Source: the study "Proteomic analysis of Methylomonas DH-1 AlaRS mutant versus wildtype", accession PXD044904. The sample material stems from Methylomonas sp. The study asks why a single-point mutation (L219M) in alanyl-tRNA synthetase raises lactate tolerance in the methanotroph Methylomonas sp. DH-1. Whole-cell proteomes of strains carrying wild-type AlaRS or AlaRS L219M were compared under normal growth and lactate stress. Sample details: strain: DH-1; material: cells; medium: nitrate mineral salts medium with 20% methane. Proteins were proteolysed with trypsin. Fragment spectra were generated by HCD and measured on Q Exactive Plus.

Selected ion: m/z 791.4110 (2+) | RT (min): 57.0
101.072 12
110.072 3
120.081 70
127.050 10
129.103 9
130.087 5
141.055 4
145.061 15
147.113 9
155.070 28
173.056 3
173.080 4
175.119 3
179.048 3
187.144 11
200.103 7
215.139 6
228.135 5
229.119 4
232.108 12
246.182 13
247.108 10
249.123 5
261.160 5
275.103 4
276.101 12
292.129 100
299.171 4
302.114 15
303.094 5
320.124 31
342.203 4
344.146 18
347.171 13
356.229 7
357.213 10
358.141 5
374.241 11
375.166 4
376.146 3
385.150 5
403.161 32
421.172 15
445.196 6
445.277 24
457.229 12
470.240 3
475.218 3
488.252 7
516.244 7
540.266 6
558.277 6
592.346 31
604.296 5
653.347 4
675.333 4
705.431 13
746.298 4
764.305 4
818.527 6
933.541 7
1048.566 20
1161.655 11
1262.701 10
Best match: (cam)-DFTIDDLIFAQVK
ID confidence: 0.80
Close rivals: D(cam)FTIDDLIFAQVK, probability 0.05
The peaks do not settle the modification site.
Ion assignments (first sequence): 292.129 (a2), 120.081 (imm. F), 403.161 (b3-H2O), 592.346 (y5), 320.124 (b2), 445.277 (y4), 1048.566 (y9), 344.146 (internal IDD), 421.172 (b3), 302.114 (b2-H2O), 145.061 (a1), 347.171 (internal FAQ), 705.431 (y6), 246.182 (y2), 457.229 (internal IDDL), 101.072 (imm. Q), 374.241 (y3), 187.144 (internal TI-CO), 1161.655 (y10), 1262.701 (y11), 357.213 (y3-NH3), 129.103 (y1-H2O), 147.113 (y1), 356.229 (y3-H2O), 200.103 (internal AQ), 516.244 (b4-H2O), 933.541 (y8), 215.139 (internal TI), 445.196 (internal TIDD), 130.087 (y1-NH3), 228.135 (internal QV), 261.160 (internal IF), 249.123 (internal FT), 764.305 (b6), 299.171 (internal AQV), 229.119 (internal ID), 746.298 (b6-H2O), 342.203 (internal DLI), 173.056 (b1)